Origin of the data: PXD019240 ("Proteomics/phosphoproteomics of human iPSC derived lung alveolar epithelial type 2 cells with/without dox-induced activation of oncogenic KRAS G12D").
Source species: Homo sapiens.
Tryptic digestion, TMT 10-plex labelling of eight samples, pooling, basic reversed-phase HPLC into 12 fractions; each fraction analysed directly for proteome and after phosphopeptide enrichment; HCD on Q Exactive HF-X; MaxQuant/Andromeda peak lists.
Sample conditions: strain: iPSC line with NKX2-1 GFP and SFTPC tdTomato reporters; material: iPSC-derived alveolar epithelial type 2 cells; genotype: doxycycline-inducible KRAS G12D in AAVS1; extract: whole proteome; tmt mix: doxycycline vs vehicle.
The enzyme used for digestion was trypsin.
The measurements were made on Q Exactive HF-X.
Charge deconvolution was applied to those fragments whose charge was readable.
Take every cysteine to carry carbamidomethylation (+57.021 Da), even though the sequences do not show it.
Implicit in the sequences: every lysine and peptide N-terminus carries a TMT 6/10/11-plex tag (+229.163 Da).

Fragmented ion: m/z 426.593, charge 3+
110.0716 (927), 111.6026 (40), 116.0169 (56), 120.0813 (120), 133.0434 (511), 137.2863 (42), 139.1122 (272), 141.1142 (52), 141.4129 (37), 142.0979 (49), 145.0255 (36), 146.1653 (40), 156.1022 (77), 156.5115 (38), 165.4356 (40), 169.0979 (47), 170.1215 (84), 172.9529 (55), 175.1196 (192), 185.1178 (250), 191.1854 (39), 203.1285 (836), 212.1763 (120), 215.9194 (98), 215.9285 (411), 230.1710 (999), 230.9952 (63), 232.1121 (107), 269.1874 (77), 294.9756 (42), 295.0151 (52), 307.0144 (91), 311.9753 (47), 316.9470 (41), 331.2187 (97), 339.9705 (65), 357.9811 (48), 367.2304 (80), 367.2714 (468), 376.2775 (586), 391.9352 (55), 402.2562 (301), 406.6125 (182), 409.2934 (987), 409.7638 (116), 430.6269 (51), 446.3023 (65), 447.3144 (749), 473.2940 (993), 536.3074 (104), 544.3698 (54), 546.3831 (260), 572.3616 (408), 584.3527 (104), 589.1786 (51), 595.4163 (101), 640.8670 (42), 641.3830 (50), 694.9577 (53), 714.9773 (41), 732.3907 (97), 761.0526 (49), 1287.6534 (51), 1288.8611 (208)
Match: TAAVCVAK
Estimated probability: 99%
Molecular formula: C50[13C]8H102N12[15N]2O15S | Intensity explained: 40% | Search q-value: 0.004 | Order not shown by the fragments: none
Fragment assignments: y1 = 376.2775, y2 = 447.3144, y3 = 546.3831, b1 = 331.2187, b2 = 402.2562, b3 = 473.2940, b4 = 572.3616, b5 = 732.3907, a4 = 544.3698, Imm-C(cam) = 133.0434, intact tag = 230.1710